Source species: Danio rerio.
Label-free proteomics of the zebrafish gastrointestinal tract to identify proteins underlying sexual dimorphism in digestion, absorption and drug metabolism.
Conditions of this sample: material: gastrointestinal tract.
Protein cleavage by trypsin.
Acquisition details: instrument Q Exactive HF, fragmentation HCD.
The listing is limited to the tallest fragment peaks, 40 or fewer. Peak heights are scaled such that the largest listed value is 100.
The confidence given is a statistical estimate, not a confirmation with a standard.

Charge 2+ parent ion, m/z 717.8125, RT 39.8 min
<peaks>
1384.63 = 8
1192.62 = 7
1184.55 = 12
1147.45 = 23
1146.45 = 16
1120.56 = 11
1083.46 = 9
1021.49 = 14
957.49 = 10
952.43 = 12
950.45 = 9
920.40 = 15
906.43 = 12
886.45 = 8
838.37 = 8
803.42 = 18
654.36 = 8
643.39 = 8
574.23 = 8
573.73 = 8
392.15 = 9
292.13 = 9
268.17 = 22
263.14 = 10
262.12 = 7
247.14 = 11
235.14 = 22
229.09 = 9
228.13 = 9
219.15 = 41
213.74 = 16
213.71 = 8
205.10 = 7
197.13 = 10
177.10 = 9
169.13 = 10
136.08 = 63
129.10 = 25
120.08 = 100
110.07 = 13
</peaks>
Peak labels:
y8 920.40
y9 1083.46
b2 205.10
y1-H2O 129.10
a2 177.10
Imm-F 120.08
Imm-Y 136.08
Rank 1: GFFYEESENANK
Confidence: moderate